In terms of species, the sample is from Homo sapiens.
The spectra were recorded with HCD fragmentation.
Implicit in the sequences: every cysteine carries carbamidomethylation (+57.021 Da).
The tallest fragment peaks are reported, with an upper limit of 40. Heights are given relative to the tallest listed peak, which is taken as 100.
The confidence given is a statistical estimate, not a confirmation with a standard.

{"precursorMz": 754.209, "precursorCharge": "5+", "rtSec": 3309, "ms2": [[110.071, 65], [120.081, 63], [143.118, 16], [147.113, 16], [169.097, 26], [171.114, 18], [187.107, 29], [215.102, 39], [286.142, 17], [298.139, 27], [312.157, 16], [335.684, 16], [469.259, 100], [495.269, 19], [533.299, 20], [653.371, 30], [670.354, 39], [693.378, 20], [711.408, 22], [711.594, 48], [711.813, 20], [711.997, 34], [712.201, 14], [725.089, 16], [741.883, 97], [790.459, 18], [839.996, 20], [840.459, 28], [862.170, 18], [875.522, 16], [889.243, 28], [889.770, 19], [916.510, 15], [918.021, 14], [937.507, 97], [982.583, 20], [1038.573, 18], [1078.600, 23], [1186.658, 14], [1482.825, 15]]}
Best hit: (ac)-DPVNFKLLSHCLLVTLAAHLPAEFTPAVHASLDK
Certainty: 60%
Precursor neutral mass: 3766.009 Da
Fragment matches:
110.071: imm H
120.081: imm F
143.118: internal AV-CO
147.113: y1
169.097: internal PA
171.114: internal AV
298.139: internal PAE
335.684: y6²⁺
469.259: y9²⁺
533.299: y5
670.354: y6
741.883: y14²⁺
840.459: y8
937.507: y9
1038.573: y10